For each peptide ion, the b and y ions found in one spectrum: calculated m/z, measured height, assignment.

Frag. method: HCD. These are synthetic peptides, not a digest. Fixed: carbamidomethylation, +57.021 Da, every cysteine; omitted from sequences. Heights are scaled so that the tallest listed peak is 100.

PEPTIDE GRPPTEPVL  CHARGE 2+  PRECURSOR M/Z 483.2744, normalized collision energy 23
132.102,"17" "y1"
214.130,"7" "b2"
231.170,"1" "y2"
319.666,"1" "b6++"
328.223,"24" "y3"
368.193,"42" "b7++"
408.235,"1" "b4"
417.727,"100" "b8++"
457.266,"1" "y4"
509.283,"3" "b5"
638.326,"40" "b6"
655.366,"1" "y6"
735.378,"2" "b7"
752.419,"8" "y7"
834.447,"28" "b8"

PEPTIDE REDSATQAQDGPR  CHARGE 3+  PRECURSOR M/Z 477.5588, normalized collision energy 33
175.119,"31" "y1"
329.193,"90" "y3"
430.199,"17" "b8++"
444.220,"49" "y4"
488.210,"49" "b4"
494.228,"23" "b9++"
559.247,"100" "b5"
572.279,"48" "y5"
643.316,"81" "y6"
660.295,"30" "b6"
771.374,"27" "y7"
788.353,"39" "b7"

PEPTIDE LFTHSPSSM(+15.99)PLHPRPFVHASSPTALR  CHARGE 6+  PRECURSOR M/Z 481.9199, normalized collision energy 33
175.119,"45" "y1"
180.124,"1" "y3++"
250.137,"6" "b4++"
261.160,"12" "b2"
279.174,"72" "y5++"
288.203,"28" "y2"
293.653,"3" "b5++"
322.690,"5" "y6++"
359.240,"97" "y3"
429.211,"3" "b8++"
451.220,"2" "b12+++"
460.288,"100" "y4"
499.266,"9" "b4"
512.620,"3" "y14+++"
557.341,"91" "y5"
586.298,"12" "b5"
593.322,"3" "y11++"
628.352,"24" "y17+++"
644.373,"22" "y6"
731.405,"22" "y7"
768.426,"18" "y14++"
802.442,"11" "y8"
836.955,"8" "y15++"

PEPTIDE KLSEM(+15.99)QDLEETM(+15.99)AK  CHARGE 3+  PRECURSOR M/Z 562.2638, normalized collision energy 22
147.113,"3" "y1"
218.150,"3" "y2"
242.186,"9" "b2"
298.141,"1" "y5++"
303.152,"4" "b5++"
329.218,"5" "b3"
362.663,"5" "y6++"
365.185,"6" "y3"
367.181,"5" "b6++"
419.205,"13" "y7++"
424.695,"49" "b7++"
458.261,"7" "b4"
466.233,"25" "y4"
476.718,"1" "y8++"
481.237,"21" "b8++"
540.747,"2" "y9++"
545.758,"19" "b9++"
595.276,"75" "y5"
605.296,"14" "b5"
610.279,"6" "b10++"
660.803,"2" "b11++"
678.786,"2" "y11++"
722.303,"4" "y12++"
724.318,"100" "y6"
733.355,"9" "b6"
837.402,"23" "y7"
848.382,"67" "b7"
952.429,"10" "y8"
961.466,"21" "b8"
1090.509,"4" "b9"

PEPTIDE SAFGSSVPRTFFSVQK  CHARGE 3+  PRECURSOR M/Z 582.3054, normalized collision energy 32
147.113,"16" "y1"
159.076,"33" "b2"
275.171,"15" "y2"
306.145,"4" "b3"
363.166,"2" "b4"
374.240,"4" "y3"
461.272,"5" "y4"
555.309,"19" "y9++"
604.843,"7" "y10++"
608.340,"3" "y5"
648.359,"17" "y11++"
686.338,"1" "b13++"
691.875,"35" "y12++"
720.386,"100" "y13++"
755.409,"1" "y6"
793.920,"62" "y14++"
829.438,"2" "y15++"
856.456,"1" "y7"
1109.610,"9" "y9"
1208.679,"1" "y10"

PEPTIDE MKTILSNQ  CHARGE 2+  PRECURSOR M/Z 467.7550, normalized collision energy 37
147.076,"100" "y1"
260.143,"37" "b2"
261.119,"25" "y2"
348.151,"9" "y3"
361.190,"34" "b3"
394.720,"1" "b7++"
461.235,"3" "y4"
474.274,"20" "b4"
587.359,"10" "b5"
674.391,"4" "b6"
788.433,"3" "b7"
803.462,"4" "y7"

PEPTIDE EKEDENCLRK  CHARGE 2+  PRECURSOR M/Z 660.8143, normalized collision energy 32
147.113,"17" "y1"
258.145,"18" "b2"
387.187,"20" "b3"
532.245,"16" "y8++"
587.761,"53" "b9++"
596.293,"62" "y9++"
690.372,"58" "y5"
819.414,"59" "y6"
934.441,"91" "y7"
1063.484,"100" "y8"

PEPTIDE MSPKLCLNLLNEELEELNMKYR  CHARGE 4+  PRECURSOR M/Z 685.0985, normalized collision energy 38
175.119,"38" "y1"
219.080,"68" "b2"
338.182,"51" "y2"
356.184,"6" "y5++"
359.175,"4" "b6++"
412.726,"13" "y6++"
466.277,"39" "y3"
472.738,"19" "b8++"
477.247,"18" "y7++"
529.280,"10" "b9++"
541.769,"16" "y8++"
557.312,"13" "b5"
597.318,"39" "y4"
598.311,"53" "y9++"
662.832,"21" "y10++"
711.361,"95" "y5"
717.342,"14" "b6"
784.375,"38" "y12++"
824.445,"78" "y6"
830.426,"15" "b7"
840.917,"19" "y13++"
944.469,"38" "b8"
953.487,"92" "y7"
954.480,"43" "y15++"
1057.553,"14" "b9"
1082.530,"100" "y8"
1195.614,"57" "y9"
1324.657,"43" "y10"
1453.699,"11" "y11"
1567.742,"8" "y12"

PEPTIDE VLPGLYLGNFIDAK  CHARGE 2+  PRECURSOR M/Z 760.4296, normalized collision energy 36
147.113,"20" "y1"
213.160,"19" "b2"
218.150,"53" "y2"
333.177,"46" "y3"
367.234,"7" "b4"
446.261,"21" "y4"
593.329,"21" "y5"
654.353,"15" "y12++"
707.372,"14" "y6"
764.394,"100" "y7"
877.478,"77" "y8"
1040.541,"62" "y9"
1153.625,"16" "y10"
1210.647,"33" "y11"
1307.699,"17" "y12"

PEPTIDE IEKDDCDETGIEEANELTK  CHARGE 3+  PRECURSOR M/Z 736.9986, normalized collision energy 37
147.113,"35" "y1"
243.134,"52" "b2"
248.160,"53" "y2"
361.245,"40" "y3"
438.674,"10" "b7++"
486.256,"11" "b4"
490.287,"27" "y4"
601.283,"13" "b5"
604.330,"43" "y5"
675.367,"68" "y6"
761.313,"12" "b6"
804.410,"73" "y7"
876.340,"24" "b7"
933.452,"100" "y8"
1005.383,"14" "b8"
1046.536,"6" "y9"
1103.558,"16" "y10"
1163.452,"30" "b10"
1204.606,"5" "y11"

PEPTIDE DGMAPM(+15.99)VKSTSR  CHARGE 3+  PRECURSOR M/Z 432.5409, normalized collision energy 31
173.056,"9" "b2"
175.119,"5" "y1"
289.666,"1" "y5++"
304.096,"7" "b3"
339.201,"2" "y6++"
363.199,"2" "y3"
375.133,"1" "b4"
412.718,"12" "y7++"
450.231,"17" "y4"
461.245,"100" "y8++"
496.763,"47" "y9++"
562.284,"4" "y10++"
578.326,"19" "y5"
590.794,"3" "y11++"
677.394,"19" "y6"
824.429,"6" "y7"
921.482,"3" "y8"